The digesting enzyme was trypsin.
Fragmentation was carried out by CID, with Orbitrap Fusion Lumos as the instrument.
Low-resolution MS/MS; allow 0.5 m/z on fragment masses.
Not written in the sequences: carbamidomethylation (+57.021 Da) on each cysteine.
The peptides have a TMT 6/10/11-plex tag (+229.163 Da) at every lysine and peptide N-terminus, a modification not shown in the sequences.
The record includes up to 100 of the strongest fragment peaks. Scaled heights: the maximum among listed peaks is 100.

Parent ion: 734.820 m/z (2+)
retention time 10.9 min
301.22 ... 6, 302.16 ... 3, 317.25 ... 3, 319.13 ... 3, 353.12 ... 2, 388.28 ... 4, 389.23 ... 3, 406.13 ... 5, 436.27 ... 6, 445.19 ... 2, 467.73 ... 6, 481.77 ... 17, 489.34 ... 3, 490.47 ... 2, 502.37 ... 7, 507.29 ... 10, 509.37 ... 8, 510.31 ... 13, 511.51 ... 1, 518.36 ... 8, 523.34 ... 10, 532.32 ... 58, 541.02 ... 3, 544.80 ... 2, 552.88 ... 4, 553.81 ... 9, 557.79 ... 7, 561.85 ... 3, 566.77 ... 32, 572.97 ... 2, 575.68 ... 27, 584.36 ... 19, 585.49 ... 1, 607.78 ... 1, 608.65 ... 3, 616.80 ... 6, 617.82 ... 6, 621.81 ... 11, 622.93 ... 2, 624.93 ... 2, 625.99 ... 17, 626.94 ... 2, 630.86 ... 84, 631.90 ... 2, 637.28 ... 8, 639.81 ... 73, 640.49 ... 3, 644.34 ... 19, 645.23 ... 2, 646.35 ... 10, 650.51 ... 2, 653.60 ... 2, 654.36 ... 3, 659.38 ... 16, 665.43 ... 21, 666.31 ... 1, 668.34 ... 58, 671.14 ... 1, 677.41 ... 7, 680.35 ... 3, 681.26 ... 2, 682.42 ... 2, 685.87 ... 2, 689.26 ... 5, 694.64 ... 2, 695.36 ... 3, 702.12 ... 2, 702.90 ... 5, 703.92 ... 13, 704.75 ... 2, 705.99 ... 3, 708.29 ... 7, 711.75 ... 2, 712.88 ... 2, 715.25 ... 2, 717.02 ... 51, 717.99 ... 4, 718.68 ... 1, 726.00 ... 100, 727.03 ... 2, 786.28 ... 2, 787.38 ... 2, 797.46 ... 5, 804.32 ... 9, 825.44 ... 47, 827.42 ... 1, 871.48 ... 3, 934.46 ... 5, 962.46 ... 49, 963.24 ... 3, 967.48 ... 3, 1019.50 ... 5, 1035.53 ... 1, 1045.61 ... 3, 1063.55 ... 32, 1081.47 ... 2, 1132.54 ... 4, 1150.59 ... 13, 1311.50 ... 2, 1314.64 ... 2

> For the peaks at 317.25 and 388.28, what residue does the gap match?
Peak-to-peak difference 71.03; matches alanine (A), residue mass 71.04.

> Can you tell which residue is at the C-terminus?
D = aspartate.

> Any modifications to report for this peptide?
Negative.

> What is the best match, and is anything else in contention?
* SANYCHTSQGD	99%

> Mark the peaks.
726.00 = precursor-H2O++, 639.81 = b9++, 532.32 = b7++ or y9-H2O++, 668.34 = b10++, 962.46 = b6, 825.44 = b5, 1063.55 = b7, 665.43 = b4, 644.34 = y6, 481.77 = b6++, 659.38 = b10-H2O++, 1150.59 = b8, 507.29 = y5, 523.34 = b7-H2O++, 804.32 = y7, 502.37 = b3, 301.22 = y3-H2O, 406.13 = y4, 934.46 = a6, 797.46 = a5, 388.28 = b2, 1132.54 = b8-H2O, 319.13 = y3, 967.48 = y8, 317.25 = b1, 1045.61 = b7-H2O, 489.34 = y5-H2O, 645.23 = y6 M+1, 1081.47 = y9, 666.31 = b4 M+1

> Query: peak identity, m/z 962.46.
m/z: 962.46 | Ion: b6 | Description: the first 6 residues (SANYCH), charge 1+

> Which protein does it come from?
Poly [ADP-ribose] polymerase 1 (PARP1, P09874), residues 904 to 914.